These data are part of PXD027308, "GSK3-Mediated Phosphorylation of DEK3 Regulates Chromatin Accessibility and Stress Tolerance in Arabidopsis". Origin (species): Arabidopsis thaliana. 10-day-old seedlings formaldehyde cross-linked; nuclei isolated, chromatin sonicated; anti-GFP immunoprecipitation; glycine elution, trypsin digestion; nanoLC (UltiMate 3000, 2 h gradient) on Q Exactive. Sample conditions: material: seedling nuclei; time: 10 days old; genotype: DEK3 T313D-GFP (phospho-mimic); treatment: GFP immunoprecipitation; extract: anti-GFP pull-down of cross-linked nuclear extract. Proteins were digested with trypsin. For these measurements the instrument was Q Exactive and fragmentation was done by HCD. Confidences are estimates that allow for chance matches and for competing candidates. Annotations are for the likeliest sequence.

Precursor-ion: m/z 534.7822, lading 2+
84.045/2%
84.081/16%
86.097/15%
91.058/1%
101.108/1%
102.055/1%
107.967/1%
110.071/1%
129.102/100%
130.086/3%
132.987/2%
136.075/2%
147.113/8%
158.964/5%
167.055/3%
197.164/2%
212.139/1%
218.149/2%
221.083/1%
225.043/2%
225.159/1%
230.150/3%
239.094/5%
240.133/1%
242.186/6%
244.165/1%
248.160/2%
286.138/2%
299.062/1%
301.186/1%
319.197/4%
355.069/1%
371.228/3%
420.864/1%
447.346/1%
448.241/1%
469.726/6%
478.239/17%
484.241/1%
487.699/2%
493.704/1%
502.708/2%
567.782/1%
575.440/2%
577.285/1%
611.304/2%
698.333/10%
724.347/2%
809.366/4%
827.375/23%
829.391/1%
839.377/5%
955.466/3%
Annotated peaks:
147.113  y1 +K
218.149  y2 +A
319.197  y3 +T
448.241  y4 +E
611.304  y5 +Y
698.333  y6 +S
827.375  y7 +E
955.466  y8 +K
478.239  y8²⁺
242.186  b2 +IK
371.228  b3 +E
129.102  y1-H2O
130.086  y1-NH3
301.186  y3-H2O
809.366  y7-H2O
469.726  y8-NH3²⁺
225.159  b2-NH3
84.045  imm E-H2O
84.081  imm K-NH3
86.097  imm L/I
101.108  imm K
102.055  imm E
136.075  imm Y
Candidate: IKESYETAK
Confidence: confident
Other contenders: none close
Modified residues: none
Chemical formula: C47H77N11O17
Error: -0.0 ppm
Intensity explained: 79%
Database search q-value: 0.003
Neutral mass: 1067.550 Da